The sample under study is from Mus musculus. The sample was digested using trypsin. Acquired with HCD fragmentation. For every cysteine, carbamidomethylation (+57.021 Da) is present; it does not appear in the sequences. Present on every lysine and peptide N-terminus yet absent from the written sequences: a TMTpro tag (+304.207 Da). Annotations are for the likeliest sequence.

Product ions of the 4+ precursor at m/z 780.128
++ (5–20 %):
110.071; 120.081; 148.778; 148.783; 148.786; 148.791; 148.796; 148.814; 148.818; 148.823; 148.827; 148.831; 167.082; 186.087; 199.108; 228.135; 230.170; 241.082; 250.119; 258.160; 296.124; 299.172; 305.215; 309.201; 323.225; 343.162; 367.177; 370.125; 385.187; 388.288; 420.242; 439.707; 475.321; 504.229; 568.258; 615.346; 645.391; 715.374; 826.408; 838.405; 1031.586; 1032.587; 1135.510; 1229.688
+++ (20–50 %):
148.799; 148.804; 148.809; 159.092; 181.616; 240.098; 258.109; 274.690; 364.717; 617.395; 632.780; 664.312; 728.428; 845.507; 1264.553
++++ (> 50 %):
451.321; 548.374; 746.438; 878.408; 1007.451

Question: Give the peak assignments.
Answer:
451.321: y1 +K
548.374: y2 +P
274.690: y2²⁺
715.374: y3 +S(+79.97)
420.242: b1 +D
664.312: b3 +ED
878.408: b5 +DV
1007.451: b6 +E
1135.510: b7 +Q
1264.553: b8 +E
617.395: y3-H3PO4
309.201: y3-H3PO4²⁺
746.438: y4-H3PO4
826.408: y4-H2O
845.507: y5-H3PO4
1031.586: y6-H3PO4
1229.688: y8-H3PO4
615.346: y8-H3PO4²⁺
186.087: internal-AN
199.108: internal-PT
228.135: internal-NL
240.098: internal-EQ-H2O
258.109: internal-EQ
299.172: internal-LAN
343.162: internal-NLD
367.177: internal-PTW-H2O
385.187: internal-PTW
159.092: imm(W)
305.215: cleaved tag
1032.587: y6-H3PO4 13C

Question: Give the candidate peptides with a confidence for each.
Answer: DEDDVEQELANLDPTWVES(+79.97)PK
ID confidence: 99%

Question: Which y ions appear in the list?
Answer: y1, y2 and y3.

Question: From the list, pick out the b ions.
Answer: b1, b3, b5, b6, b7 and b8.

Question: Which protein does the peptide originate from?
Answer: SRSF protein kinase 2 (Srpk2, O54781), residues 360 to 380.